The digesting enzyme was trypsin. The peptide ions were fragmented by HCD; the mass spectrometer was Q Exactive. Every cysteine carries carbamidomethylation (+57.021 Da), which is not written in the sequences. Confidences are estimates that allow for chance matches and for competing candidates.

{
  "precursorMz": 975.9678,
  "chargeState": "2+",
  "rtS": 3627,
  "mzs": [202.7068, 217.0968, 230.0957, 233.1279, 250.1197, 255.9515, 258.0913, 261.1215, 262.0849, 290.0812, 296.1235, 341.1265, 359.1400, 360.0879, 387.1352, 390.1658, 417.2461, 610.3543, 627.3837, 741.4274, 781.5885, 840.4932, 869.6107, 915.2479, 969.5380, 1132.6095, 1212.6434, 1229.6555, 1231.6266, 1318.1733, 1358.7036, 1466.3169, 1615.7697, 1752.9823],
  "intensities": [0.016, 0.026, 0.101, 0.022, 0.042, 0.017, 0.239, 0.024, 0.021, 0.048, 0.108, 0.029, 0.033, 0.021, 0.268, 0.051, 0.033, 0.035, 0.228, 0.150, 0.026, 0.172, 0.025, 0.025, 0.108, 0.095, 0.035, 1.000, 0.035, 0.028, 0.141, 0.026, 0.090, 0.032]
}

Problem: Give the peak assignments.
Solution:
417.2461: y3
627.3837: y5
741.4274: y6
840.4932: y7
969.5380: y8
1132.6095: y9
1229.6555: y10
1358.7036: y11
1615.7697: y13
610.3543: y5-NH3
217.0968: b2-H2O
230.0957: int. PC-CO
233.1279: int. PY-CO
258.0913: int. PC
261.1215: int. PY
262.0849: int. CE-CO
290.0812: int. CE
341.1265: int. TPC-H2O
359.1400: int. TPC
387.1352: int. PCE
390.1658: int. EPY

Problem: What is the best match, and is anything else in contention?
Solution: FSTPCEPYEVNPILER, firm